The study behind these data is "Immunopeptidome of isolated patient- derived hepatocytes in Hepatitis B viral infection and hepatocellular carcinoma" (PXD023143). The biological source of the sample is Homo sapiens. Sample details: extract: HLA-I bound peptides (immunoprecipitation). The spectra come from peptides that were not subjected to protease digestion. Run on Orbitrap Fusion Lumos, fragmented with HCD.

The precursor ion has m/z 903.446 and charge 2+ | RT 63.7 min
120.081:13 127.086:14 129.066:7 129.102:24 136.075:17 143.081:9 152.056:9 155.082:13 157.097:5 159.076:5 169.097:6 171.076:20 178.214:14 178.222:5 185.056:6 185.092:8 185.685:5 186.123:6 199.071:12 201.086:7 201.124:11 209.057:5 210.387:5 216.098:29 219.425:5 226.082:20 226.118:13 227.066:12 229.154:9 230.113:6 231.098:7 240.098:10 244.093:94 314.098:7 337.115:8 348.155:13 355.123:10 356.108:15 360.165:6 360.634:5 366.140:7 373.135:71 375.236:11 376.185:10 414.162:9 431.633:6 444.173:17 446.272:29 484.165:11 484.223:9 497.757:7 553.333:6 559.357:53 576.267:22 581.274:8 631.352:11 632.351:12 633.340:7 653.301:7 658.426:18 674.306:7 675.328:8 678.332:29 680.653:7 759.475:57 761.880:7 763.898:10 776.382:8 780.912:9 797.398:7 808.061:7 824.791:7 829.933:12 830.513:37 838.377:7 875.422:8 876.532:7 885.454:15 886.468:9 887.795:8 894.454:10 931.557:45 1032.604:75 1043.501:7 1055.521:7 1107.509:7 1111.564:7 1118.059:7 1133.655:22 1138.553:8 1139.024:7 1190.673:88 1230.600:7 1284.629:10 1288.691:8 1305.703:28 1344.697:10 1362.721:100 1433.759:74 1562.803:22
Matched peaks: int. AG 129.066 | int. GT 159.076 | int. EA 201.086 | y2-H2O 201.124 | a2 216.098 | b2-H2O 226.082 | b2-NH3 227.066 | b2 244.093 | b3-H2O 355.123 | b3-NH3 356.108 | b3 373.135 | y3 375.236 | b4 444.173 | y4 446.272 | b5-NH3 484.165 | y5 559.357 | y6 658.426 | y7 759.475 | y8 830.513 | y9 931.557 | y10 1032.604 | y11 1133.655 | y12 1190.673 | y13 1305.703 | y14 1362.721 | y15 1433.759 | y16 1562.803
Sequence: NEEAGDGTTTATVLARSI
Confidence: high
Mods: none; Matched intensity: 59%; Bond coverage: 14 of 17; Organism: Homo sapiens; Stretches of unproven order: N1-E2, R16-I18